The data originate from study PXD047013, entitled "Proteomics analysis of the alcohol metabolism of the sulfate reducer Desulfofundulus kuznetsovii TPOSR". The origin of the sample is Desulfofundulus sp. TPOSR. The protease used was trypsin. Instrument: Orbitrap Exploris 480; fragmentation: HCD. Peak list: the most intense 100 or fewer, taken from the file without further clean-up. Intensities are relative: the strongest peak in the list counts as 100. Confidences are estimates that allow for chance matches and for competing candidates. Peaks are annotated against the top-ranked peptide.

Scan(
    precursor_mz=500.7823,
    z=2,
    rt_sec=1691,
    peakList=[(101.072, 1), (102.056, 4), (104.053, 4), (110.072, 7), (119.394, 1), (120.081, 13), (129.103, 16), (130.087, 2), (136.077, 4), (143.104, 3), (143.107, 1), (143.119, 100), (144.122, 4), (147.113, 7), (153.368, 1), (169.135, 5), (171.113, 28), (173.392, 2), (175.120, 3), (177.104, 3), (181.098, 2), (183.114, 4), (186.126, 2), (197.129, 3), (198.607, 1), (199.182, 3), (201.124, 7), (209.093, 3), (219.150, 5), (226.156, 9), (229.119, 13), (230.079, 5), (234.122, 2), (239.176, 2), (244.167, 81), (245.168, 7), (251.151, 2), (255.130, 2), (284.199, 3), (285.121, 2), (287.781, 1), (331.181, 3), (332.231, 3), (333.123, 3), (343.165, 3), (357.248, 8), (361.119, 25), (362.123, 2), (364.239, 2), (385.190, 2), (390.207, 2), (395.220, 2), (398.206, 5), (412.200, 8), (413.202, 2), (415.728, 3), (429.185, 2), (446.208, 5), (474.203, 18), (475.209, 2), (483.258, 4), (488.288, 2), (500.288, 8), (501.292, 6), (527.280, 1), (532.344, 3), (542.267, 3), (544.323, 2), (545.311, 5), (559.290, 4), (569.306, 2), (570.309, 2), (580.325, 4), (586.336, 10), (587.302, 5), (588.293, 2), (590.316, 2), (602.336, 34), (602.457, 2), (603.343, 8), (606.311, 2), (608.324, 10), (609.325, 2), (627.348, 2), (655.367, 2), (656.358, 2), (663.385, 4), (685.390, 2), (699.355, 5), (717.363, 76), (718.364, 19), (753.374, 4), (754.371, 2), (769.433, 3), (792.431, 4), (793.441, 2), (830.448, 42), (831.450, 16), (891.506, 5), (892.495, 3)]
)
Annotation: 147.113 y1, 244.167 y2, 357.248 y3, 488.288 y4, 545.311 y5, 602.336 y6, 717.363 y7, 830.448 y8, 415.728 y8++, 171.113 b2, 284.199 b3, 129.103 y1-H2O, 130.087 y1-NH3, 226.156 y2-H2O, 699.355 y7-H2O, 143.119 a2, 201.124 int ID-CO, 229.119 int ID, 230.079 int DGG, 343.165 int IDGG, 361.119 int DGGM, 104.053 imm. M, 144.122 a2 iso1, 245.168 y2 iso1, 362.123 int DGGM iso1, 603.343 y6 iso1, 718.364 y7 iso1, 831.450 y8 iso1
ID: GIIDGGMIPK
Assignment confidence: almost certain
Calculated monoisotopic mass: 999.5423 Da
Source protein: Acetylglutamate kinase (argB, A0A1M6J1V5)
Position in protein: 244-253